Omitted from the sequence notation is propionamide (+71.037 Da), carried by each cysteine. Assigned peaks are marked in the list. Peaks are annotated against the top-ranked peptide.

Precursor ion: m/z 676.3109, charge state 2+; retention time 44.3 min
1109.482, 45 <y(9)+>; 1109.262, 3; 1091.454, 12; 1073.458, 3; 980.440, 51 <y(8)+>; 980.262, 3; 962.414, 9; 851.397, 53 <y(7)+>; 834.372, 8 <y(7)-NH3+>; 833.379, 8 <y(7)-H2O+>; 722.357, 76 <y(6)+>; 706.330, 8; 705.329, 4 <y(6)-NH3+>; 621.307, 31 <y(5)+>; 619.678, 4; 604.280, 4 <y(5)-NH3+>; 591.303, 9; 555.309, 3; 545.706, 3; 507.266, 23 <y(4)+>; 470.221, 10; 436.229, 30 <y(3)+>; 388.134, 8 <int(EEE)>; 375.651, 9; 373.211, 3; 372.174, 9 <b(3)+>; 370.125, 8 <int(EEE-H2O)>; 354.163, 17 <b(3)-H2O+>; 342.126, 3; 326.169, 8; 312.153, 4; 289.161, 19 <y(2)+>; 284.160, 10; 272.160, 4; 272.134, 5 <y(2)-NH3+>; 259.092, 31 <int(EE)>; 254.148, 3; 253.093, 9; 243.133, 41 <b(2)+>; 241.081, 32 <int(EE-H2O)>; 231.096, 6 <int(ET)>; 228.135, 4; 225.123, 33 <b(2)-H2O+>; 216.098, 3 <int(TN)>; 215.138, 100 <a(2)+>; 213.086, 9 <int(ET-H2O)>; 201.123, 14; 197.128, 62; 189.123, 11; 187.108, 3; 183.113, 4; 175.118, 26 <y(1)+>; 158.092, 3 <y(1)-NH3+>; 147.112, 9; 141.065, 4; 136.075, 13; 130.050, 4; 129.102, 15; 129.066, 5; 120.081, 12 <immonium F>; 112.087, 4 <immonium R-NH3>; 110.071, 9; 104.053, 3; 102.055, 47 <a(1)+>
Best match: ELEEETNAFNR
Confidence in the match: 99%
Not ruled out: none found
Modified residues: none
Elemental formula: C56H86N16O23
Protein: Septin-8 (SEPTIN8, Q92599)
Location: 390-400
Measured neutral mass: 1350.607 Da
Order not shown by the fragments: E1-L2

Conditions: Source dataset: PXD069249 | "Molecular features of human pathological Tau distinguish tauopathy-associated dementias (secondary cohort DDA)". Sample species: Homo sapiens. Conditions of this sample: material: brain tissue, Brodmann area 39; extract: sarkosyl-insoluble fraction; clinical group: progressive supranuclear palsy. Peptides were generated by digestion with trypsin. Instrument: Q Exactive HF, HCD.